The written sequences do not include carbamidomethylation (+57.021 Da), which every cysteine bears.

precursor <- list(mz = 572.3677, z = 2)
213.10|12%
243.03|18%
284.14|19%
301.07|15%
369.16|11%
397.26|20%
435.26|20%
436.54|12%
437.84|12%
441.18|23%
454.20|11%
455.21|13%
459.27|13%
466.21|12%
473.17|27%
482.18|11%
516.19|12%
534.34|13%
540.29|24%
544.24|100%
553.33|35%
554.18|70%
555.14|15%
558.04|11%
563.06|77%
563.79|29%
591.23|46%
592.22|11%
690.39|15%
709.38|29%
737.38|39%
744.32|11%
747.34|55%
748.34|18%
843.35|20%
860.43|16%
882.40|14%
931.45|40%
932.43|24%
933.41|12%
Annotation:
* 435.26 = y3
* 534.34 = y4
* 591.23 = y5
* 690.39 = y6
* 747.34 = y7
* 860.43 = y8
* 931.45 = y9
* 466.21 = y9++
* 213.10 = b2
* 284.14 = b3
* 397.26 = b4
* 454.20 = b5
* 553.33 = b6
* 709.38 = b8
* 516.19 = y4-H2O
* 369.16 = a4
* 563.06 = prec-H2O++
* 592.22 = y5 M+1
* 748.34 = y7 M+1
* 932.43 = y9 M+1
First choice: VIALGVGVFLR
Est. probability: 99%
Alternatives: none close
Chemical formula: C55H94N14O12
Precursor mass error: +2.9 ppm
Matched intensity: 50%
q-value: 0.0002
Measured neutral mass: 1142.721 Da

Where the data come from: The sample: run type: standard; material: synthetic tryptic peptide pool. Recorded with CID fragmentation (instrument: Orbitrap Fusion ETD). Low-resolution MS/MS; allow 0.5 m/z on fragment masses. Source: synthetic peptides.